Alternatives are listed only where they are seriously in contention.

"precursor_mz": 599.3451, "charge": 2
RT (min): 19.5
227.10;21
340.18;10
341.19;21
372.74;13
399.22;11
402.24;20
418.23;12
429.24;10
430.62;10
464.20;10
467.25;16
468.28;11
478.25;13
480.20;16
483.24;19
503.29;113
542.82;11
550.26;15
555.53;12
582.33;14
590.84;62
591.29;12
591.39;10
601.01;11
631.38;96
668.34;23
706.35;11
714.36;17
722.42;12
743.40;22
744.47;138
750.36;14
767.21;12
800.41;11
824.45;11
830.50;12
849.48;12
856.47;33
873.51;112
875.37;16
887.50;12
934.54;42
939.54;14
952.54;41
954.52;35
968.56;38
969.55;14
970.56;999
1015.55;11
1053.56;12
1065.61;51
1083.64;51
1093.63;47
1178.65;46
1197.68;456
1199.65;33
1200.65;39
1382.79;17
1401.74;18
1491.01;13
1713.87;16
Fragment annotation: 402.24 y4, 503.29 y5 +T, 631.38 y6 +K, 744.47 y7 +L, 372.74 y7²⁺, 873.51 y8 +E, 970.56 y9 +P, 1083.64 y10 +L, 856.47 y8-NH3, 952.54 y9-H2O, 1065.61 y10-H2O, 849.48 b8-H2O, 590.84 precursor-NH3²⁺, 1197.68 precursor, 227.10 PE internal, 340.18 LPE internal, 468.28 PELK internal
First choice: NLPELKTAVGR (99%)
PTMs: none | Calculated monoisotopic mass: 1196.6877 Da | Error: -10.1 ppm | Share of listed intensity explained: 74% | Backbone bonds with an ion: 7 of 10 | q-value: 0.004 | Protein's organism: Homo sapiens | Order not fixed by the main ion series: A8-R11

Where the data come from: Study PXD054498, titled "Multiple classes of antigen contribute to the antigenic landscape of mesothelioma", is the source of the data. This sample is of Homo sapiens origin. Sample details: material: pleural effusion cells; clinical group: epithelioid malignant pleural mesothelioma; extract: HLA class I peptides (W6/32 immunoprecipitation). These are peptides measured without any protease digest. For these measurements the instrument was Bruker Daltonics timsTOF series.